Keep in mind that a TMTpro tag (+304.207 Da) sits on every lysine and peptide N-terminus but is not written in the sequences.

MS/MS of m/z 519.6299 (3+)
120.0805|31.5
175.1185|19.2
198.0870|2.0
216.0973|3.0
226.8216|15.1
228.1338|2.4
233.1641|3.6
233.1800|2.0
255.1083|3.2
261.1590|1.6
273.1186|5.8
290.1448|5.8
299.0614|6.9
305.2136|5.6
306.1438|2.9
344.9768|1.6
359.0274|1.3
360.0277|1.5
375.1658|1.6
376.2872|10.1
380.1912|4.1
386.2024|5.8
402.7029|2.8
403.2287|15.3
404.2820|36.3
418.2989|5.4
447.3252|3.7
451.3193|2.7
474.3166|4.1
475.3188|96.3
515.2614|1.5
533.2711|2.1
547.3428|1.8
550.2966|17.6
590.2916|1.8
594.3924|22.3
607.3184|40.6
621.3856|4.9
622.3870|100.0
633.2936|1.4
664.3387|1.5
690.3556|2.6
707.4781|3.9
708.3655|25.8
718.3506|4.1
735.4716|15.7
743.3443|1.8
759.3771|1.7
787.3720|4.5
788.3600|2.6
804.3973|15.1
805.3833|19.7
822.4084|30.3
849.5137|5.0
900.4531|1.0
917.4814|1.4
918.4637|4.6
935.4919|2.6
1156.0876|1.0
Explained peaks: 120.0805 F immonium, 175.1185 y1, 198.0870 int. NT-H2O, 216.0973 int. NT, 228.1338 int. IN, 233.1641 int. FI-CO, 261.1590 int. FI, 273.1186 y2-NH3, 290.1448 y2, 305.2136 whole tag, 306.1438 int. TGF, 376.2872 a1, 386.2024 y3-NH3, 402.7029 y7-H2O^2, 403.2287 y3, 404.2820 b1, 447.3252 a2, 475.3188 b2, 533.2711 y4-NH3, 550.2966 y4, 590.2916 y5-NH3, 594.3924 a3, 607.3184 y5, 622.3870 b3, 690.3556 y6-H2O, 707.4781 a4, 708.3655 y6, 735.4716 b4, 804.3973 y7-H2O, 805.3833 y7-NH3, 822.4084 y7, 849.5137 b5, 917.4814 y8-H2O, 918.4637 y8-NH3, 935.4919 y8
Top candidate: VAFINTGFLDR
Confidence in the match: 99%
Close rivals: none
Elemental formula: C66[13C]7H114N16[15N]2O19 | Monoisotopic mass: 1555.8683 Da | Error: -0.3 ppm | Intensity explained: 88% | Bond coverage: 10 of 10

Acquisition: Digestion was done with trypsin. For these measurements the instrument was Orbitrap Fusion Lumos.